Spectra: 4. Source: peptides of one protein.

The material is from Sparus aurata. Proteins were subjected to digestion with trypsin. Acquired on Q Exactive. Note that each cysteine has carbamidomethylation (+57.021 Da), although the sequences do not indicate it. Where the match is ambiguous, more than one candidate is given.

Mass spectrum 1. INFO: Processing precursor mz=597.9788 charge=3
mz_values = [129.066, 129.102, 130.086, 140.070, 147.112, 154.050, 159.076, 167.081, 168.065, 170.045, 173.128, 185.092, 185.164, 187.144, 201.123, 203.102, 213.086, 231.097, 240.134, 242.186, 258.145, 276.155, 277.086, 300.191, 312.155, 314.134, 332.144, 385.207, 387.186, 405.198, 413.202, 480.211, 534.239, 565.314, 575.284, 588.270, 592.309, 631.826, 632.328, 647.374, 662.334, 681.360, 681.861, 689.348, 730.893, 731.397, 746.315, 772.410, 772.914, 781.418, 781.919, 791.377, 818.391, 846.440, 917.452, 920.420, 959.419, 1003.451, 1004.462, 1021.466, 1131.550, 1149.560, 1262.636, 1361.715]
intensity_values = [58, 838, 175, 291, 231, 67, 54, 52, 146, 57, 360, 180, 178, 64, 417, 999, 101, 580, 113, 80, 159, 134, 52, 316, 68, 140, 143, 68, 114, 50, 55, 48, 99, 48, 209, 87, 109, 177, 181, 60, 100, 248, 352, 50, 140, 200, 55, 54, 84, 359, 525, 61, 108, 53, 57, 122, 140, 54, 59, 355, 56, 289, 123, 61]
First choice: TETVVIKTEEKEEEK (secure, 99%)
Fragment assignments: 129.102 -> y1-H2O, 130.086 -> y1-NH3, 147.112 -> y1, 173.128 -> TV-CO internal, 201.123 -> TV internal, 203.102 -> y3^2+, 213.086 -> b2-H2O, 231.097 -> b2, 242.186 -> IK internal, 258.145 -> y2-H2O, 276.155 -> y2, 300.191 -> TVV internal, 314.134 -> b3-H2O, 332.144 -> b3, 387.186 -> y3-H2O, 405.198 -> y3, 413.202 -> b4-H2O, 534.239 -> y4, 575.284 -> y9^2+, 631.826 -> y10^2+, 632.328 -> y10^2+ isotope, 662.334 -> y5, 681.360 -> y11^2+, 681.861 -> y11^2+ isotope, 730.893 -> y12^2+, 731.397 -> y12^2+ isotope, 772.410 -> y13-H2O^2+, 772.914 -> y13-H2O^2+ isotope, 781.418 -> y13^2+, 781.919 -> y13^2+ isotope, 791.377 -> y6, 920.420 -> y7, 1003.451 -> y8-H2O, 1004.462 -> y8-H2O isotope, 1021.466 -> y8, 1131.550 -> y9-H2O, 1149.560 -> y9, 1262.636 -> y10, 1361.715 -> y11

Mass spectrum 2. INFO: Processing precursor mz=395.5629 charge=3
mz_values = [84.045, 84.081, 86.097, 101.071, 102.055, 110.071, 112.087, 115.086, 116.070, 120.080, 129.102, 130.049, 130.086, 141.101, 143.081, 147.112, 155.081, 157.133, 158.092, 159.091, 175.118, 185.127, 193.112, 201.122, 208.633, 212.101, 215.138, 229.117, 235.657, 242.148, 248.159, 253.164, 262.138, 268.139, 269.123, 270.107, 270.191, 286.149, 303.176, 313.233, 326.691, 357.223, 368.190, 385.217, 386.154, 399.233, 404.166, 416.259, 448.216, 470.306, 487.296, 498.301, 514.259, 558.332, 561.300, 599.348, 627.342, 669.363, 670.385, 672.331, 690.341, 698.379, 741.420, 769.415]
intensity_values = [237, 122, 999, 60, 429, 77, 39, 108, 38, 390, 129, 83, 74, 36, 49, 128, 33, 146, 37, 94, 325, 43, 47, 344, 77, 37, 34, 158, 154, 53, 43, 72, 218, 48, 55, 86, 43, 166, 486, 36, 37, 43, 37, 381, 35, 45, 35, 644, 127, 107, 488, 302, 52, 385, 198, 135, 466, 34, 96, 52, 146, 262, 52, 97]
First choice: IRDLEAALQR (secure, 99%)
Fragment assignments: 84.045 -> immonium E-H2O, 86.097 -> immonium L/I, 101.071 -> immonium Q, 102.055 -> immonium E, 112.087 -> immonium R-NH3, 115.086 -> AA-CO internal, 143.081 -> AA internal, 157.133 -> AL-CO internal, 158.092 -> y1-NH3, 175.118 -> y1, 185.127 -> AL internal, 193.112 -> b3^2+, 201.122 -> DL-CO internal, 208.633 -> y3^2+, 229.117 -> DL internal, 242.148 -> LQ internal, 253.164 -> b2-NH3, 270.191 -> b2, 286.149 -> y2-NH3, 303.176 -> y2, 357.223 -> a3, 368.190 -> b3-NH3, 385.217 -> b3, 399.233 -> y3-NH3, 416.259 -> y3, 470.306 -> a4, 487.296 -> y4, 498.301 -> b4, 514.259 -> RDLE internal, 558.332 -> y5, 599.348 -> a5, 627.342 -> b5, 669.363 -> y6-H2O, 670.385 -> a6, 698.379 -> b6, 741.420 -> a7, 769.415 -> b7

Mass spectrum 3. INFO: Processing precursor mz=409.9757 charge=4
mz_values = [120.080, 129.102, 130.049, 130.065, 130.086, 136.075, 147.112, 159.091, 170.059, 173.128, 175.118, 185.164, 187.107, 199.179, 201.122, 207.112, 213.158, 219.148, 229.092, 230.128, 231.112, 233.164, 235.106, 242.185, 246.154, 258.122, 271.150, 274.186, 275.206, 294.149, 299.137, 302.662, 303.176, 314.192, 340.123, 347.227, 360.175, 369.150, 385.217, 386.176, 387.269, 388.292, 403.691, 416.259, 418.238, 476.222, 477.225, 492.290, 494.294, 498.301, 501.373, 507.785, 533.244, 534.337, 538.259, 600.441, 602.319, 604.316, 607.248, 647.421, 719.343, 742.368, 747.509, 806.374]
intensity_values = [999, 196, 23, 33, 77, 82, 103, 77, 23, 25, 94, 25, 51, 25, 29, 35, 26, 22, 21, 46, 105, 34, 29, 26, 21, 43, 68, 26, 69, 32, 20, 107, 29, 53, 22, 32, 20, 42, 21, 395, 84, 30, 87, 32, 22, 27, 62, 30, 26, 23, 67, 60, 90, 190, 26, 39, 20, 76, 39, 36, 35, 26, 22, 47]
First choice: RNDFENNFVLIKK (secure, 99%)
Fragment assignments: 120.080 -> immonium F, 129.102 -> y1-H2O, 130.086 -> y1-NH3, 147.112 -> y1, 185.164 -> VL-CO internal, 213.158 -> VL internal, 229.092 -> NN internal, 242.185 -> IK internal, 258.122 -> b4-H2O^2+, 271.150 -> b2, 275.206 -> y2, 369.150 -> b3-NH3, 386.176 -> b3, 388.292 -> y3, 501.373 -> y4, 533.244 -> b4, 600.441 -> y5, 747.509 -> y6

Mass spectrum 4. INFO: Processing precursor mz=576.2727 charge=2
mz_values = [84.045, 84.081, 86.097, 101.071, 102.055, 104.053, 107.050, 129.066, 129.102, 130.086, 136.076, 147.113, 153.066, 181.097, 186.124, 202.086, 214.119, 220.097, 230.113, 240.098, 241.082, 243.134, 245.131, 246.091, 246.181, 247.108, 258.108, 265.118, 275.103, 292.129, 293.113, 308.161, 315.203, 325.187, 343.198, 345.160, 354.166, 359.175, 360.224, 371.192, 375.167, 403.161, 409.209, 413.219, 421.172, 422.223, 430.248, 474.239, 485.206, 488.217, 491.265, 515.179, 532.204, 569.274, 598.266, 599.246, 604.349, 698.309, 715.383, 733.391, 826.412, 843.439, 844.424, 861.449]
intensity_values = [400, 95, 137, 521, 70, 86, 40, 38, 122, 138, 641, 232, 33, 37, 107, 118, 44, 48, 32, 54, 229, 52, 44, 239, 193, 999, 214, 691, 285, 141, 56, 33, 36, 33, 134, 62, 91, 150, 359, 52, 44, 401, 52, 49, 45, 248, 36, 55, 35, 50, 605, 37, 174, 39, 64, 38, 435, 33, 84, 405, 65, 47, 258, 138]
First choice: [Gln->pyro-Glu]-QYQELM[Oxidation]NVK (secure, 99%)
Fragment assignments: 84.045 -> a1, 84.081 -> immonium K-NH3, 86.097 -> immonium L/I, 101.071 -> immonium Q, 102.055 -> immonium E, 104.053 -> immonium M, 129.102 -> y1-H2O, 130.086 -> y1-NH3, 136.076 -> immonium Y, 147.113 -> y1, 186.124 -> NV-CO internal, 214.119 -> NV internal, 230.113 -> QE-CO internal, 240.098 -> QE-H2O internal, 243.134 -> EL internal, 246.181 -> y2, 247.108 -> a2, 258.108 -> QE internal, 275.103 -> b2, 292.129 -> YQ internal, 343.198 -> y3-NH3, 360.224 -> y3, 371.192 -> QEL internal, 375.167 -> a3, 403.161 -> b3, 421.172 -> YQE internal, 474.239 -> LM[Oxidation]NV internal, 515.179 -> b4-NH3, 532.204 -> b4

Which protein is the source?
Keratin, type II cytoskeletal 8-like (LOC115583920, A0A671XHD7).

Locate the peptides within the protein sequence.
RNDFENNFVLIKK (255-267), IRDLEAALQR (422-431), QYQELMNVK (442-450), TETVVIKTEEKEEEK (539-553).

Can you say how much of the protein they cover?
Coverage by residue: 47 of 613 (8%).